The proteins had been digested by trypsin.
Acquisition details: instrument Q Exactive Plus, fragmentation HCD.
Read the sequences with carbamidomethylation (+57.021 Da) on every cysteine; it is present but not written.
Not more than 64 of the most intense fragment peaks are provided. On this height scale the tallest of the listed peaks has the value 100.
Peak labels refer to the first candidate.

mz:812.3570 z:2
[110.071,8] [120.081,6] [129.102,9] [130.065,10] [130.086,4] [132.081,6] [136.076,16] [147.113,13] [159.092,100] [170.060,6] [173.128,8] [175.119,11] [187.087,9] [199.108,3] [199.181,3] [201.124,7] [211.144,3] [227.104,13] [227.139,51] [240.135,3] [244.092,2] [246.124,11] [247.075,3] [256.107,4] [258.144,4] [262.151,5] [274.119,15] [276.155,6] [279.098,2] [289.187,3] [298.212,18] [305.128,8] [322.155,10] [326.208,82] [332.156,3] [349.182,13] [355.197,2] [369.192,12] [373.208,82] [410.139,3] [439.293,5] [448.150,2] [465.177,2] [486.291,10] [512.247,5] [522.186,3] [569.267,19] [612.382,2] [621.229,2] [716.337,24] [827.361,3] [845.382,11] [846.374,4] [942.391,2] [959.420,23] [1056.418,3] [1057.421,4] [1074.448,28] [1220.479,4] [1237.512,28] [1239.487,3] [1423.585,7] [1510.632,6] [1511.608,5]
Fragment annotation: 175.119 -> y1 | 262.151 -> y2 | 349.182 -> y3 | 512.247 -> y4 | 569.267 -> y5 | 716.337 -> y6 | 845.382 -> y7 | 959.420 -> y8 | 1074.448 -> y9 | 1237.512 -> y10 | 1423.585 -> y11 | 1510.632 -> y12 | 201.124 -> b2 | 332.156 -> y3-NH3 | 827.361 -> y7-H2O | 942.391 -> y8-NH3 | 1057.421 -> y9-NH3 | 1220.479 -> y10-NH3 | 369.192 -> b3-H2O | 173.128 -> a2 | 244.092 -> int(NE) | 246.124 -> int(SW-CO) | 256.107 -> int(SW-H2O) | 274.119 -> int(SW) | 279.098 -> int(YD) | 465.177 -> int(WYD) | 522.186 -> int(YDNE) | 120.081 -> immonium F | 136.076 -> immonium Y | 159.092 -> immonium W
Peptide: ISWYDNEFGYSSR
Match probability: 0.99
Modifications: none; Molecular formula: C74H98N18O24; Theoretical neutral mass: 1622.7001 Da; Precursor mass error: -0.4 ppm; Explained intensity: 49%; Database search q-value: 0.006; Precursor neutral mass: 1622.699 Da; Peptide ends: one end was not made by the enzyme